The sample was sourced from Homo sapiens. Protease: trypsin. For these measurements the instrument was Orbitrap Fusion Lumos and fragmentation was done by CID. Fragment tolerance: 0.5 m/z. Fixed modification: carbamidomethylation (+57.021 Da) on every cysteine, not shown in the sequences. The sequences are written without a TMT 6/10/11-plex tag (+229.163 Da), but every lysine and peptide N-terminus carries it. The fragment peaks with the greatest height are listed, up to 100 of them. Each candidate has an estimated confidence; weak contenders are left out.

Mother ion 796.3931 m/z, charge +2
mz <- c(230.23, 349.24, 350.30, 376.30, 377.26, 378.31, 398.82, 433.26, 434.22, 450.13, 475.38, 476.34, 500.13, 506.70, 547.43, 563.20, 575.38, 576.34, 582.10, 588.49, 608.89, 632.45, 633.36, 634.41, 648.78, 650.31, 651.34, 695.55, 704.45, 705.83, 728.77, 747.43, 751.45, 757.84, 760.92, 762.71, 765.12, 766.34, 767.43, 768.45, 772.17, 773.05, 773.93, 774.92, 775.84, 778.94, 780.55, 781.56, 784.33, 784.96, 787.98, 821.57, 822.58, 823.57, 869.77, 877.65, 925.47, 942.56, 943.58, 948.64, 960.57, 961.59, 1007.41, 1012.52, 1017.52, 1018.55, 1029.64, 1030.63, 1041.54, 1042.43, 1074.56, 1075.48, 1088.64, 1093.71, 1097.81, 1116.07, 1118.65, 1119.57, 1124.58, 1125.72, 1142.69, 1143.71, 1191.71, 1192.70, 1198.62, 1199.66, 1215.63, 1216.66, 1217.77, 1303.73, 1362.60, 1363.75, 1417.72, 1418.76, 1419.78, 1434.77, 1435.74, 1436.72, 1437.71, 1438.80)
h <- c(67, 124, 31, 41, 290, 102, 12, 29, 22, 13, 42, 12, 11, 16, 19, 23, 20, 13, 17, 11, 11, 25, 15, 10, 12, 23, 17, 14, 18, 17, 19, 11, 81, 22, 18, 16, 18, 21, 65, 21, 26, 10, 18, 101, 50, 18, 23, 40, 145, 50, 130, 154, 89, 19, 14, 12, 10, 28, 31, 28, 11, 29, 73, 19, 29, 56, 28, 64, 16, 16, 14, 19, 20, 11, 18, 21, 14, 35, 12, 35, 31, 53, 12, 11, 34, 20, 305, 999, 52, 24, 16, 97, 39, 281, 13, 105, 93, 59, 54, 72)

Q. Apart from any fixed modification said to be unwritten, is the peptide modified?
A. No.

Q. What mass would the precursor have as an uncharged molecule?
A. The expression (m/z − 1.00728) × 2 evaluates to 1590.772 Da.

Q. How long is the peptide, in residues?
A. Residue count: 11.

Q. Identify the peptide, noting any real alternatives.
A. FPTGYFSICDR (prob. 99%)

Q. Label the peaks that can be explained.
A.
y4 563.20
y5 650.31
y8 1017.52
y10 1215.63
b1 377.26
b4 632.45
b7 1029.64
b8 1142.69
b10 1417.72
y3-NH3 433.26
y10-NH3 1198.62
a1 349.24
a5 767.43
b1 M+1 378.31
y10-NH3 M+1 1199.66